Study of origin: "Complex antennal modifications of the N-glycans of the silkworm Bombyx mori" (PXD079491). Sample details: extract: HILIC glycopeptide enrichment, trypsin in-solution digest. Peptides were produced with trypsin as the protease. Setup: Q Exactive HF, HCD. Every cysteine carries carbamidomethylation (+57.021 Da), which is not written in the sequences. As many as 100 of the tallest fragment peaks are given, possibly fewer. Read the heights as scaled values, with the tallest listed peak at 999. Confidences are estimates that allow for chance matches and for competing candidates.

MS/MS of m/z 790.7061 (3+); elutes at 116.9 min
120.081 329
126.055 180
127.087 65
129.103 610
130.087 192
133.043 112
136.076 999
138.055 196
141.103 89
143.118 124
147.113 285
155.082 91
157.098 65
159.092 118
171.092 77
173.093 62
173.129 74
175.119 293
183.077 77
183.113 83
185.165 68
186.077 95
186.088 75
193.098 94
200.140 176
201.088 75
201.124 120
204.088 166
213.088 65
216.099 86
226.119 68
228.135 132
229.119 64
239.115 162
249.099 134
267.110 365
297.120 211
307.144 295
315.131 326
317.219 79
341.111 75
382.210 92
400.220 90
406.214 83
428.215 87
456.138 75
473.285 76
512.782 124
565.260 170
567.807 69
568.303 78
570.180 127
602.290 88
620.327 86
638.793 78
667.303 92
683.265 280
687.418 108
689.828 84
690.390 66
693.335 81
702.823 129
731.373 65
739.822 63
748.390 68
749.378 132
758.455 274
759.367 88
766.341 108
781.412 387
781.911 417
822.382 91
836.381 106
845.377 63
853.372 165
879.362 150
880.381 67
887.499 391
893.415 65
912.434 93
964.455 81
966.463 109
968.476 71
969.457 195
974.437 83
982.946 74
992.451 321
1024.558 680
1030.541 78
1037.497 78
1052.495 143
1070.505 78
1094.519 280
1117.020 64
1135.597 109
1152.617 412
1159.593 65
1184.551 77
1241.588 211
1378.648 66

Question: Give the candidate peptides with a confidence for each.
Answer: HEYNYTALHFGALSGSSEVCK 99%

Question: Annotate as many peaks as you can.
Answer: 147.113 is y1, 307.144 is y2, 406.214 is y3, 766.341 is y7, 853.372 is y8, 966.463 is y9, 1037.497 is y10, 1094.519 is y11, 1241.588 is y12, 1378.648 is y13, 689.828 is y13++, 1052.495 is y19++, 1117.020 is y20++, 267.110 is b2, 879.362 is b7, 992.451 is b8, 565.260 is b9++, 638.793 is b10++, 667.303 is b11++, 702.823 is b12++, 759.367 is b13++, 982.946 is b18++, 129.103 is y1-H2O, 130.087 is y1-NH3, 249.099 is b2-H2O, 974.437 is b8-H2O, 822.382 is b15-H2O++, 239.115 is a2, 964.455 is a8, 120.081 is imm(F), 133.043 is imm(C(cam)), 136.076 is imm(Y)

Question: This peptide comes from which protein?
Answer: MYND-type domain-containing protein (101744038, A0A8R1WK10), residues 76 to 96.

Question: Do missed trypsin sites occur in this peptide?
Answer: It has none.

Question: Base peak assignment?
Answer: The peak at m/z 136.076 is the ion imm(Y), which here means the immonium ion of tyrosine.

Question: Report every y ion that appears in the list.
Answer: y1, y2, y3, y7, y8, y9, y10, y11, y12, y13, y19 and y20.